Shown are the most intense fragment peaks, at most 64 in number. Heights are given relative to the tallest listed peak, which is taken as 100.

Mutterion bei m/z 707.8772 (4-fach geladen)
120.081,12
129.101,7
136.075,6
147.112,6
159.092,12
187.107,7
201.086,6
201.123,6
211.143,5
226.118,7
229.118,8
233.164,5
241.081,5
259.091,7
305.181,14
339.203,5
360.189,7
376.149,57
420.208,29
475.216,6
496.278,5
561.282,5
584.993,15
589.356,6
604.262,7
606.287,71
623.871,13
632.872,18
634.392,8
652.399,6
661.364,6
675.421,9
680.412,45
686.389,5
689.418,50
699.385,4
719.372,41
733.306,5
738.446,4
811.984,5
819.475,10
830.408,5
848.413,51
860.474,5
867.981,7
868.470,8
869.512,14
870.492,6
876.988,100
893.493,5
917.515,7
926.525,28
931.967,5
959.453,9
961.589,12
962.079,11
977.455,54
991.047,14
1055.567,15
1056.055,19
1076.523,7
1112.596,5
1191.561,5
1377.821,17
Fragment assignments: {"y1 +K": 147.112, "y3 +SA": 305.181, "y4 +D": 420.208, "y5 +W": 606.287, "y6 +L": 719.372, "y6^2": 360.189, "y7 +E": 848.413, "y8 +E": 977.455, "y9 +V": 1076.523, "y10 +D": 1191.561, "y22^3": 868.470, "b2 +PQ": 226.118, "b3 +L": 339.203, "b10^2": 589.356, "b11^2 +S": 632.872, "b12 +I": 1377.821, "b12^2": 689.418, "b14^2 +PY": 819.475, "b15^2 +D": 876.988, "b15^3": 584.993, "b16^2 +V": 926.525, "b17^2 +E": 991.047, "b18^2 +E": 1055.567, "y1-H2O": 129.101, "y2-NH3": 201.123, "y7-H2O": 830.408, "y8-H2O": 959.453, "b11-H2O^2": 623.871, "b12-H2O^2": 680.412, "b15-H2O^2": 867.981, "b16-H2O^2": 917.515, "internal-IP": 211.143, "internal-VE": 229.118, "internal-EE-H2O": 241.081, "internal-EE": 259.091, "internal-PYD": 376.149, "internal-PYDV": 475.216, "internal-PYDVE": 604.262, "internal-PYDVEE": 733.306, "imm. F": 120.081, "imm. Y": 136.075, "imm. W": 159.092}
Plausible peptides:
* PQLKLLLSHFSIPYDVEELWDSAK: 99%
Mods: none
Chemical formula: C133H202N30O38
Calculated monoisotopic mass: 2827.4796 Da
Intensity explained: 84%
Bond coverage: 14 of 23
Order not fixed by the main ion series: P1-Q2, K4-F10, P13-Y14, S22-A23

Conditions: Sample details: run type: standard. Precursor fragmentation: HCD. These are synthetic peptides, not a digest.